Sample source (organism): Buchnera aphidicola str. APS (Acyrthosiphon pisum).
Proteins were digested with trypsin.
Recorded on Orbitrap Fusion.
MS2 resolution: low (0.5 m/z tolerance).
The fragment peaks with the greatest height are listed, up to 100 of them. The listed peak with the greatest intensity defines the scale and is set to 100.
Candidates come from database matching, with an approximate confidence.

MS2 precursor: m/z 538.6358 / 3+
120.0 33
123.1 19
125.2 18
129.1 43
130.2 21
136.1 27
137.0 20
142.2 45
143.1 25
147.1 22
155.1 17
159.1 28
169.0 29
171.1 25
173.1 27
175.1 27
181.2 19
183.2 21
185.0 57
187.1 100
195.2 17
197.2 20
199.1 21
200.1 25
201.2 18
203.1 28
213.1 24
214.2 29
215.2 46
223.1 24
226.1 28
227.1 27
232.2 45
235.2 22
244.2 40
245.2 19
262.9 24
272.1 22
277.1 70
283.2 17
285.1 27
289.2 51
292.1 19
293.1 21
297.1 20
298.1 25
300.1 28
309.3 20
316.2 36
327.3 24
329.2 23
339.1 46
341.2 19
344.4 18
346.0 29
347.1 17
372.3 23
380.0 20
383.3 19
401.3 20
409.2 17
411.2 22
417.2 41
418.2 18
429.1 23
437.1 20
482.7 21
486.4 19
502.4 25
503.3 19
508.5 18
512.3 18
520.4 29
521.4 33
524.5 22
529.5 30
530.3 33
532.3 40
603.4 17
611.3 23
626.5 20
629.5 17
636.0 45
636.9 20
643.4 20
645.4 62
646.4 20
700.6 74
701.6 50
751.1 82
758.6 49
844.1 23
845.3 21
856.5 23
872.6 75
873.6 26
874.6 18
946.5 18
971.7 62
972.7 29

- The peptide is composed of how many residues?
  It has 14 residues.

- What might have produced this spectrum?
  LTEDALVNILC[Carbamidomethyl]KPK 99%

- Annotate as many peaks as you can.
  129.1 is y1-H2O | 147.1 is y1 | 187.1 is a2 | 197.2 is b2-H2O | 215.2 is b2 | 244.2 is y2 | 316.2 is a3 | 372.3 is y3 | 437.1 is y7^2+ | 486.4 is y8^2+ | 512.3 is b5-H2O | 530.3 is b5 | 532.3 is y4 | 636.0 is y11^2+ | 643.4 is b6 | 645.4 is y5 | 646.4 is y5 M+1 | 700.6 is y12^2+ | 751.1 is y13^2+ | 758.6 is y6 | 856.5 is b8 | 872.6 is y7 | 873.6 is y7 M+1 | 971.7 is y8 | 972.7 is y8 M+1

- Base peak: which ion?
  mz=187.1; ion=a2; description=the first 2 residues (LT), charge 1+, minus CO

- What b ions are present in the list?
  b2, b5, b6 and b8.

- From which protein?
  ATP-dependent Clp protease ATP-binding subunit ClpX (clpX, P57548), residues 322 to 335.

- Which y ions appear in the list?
  y1, y2, y3, y4, y5, y6, y7, y8, y11, y12 and y13.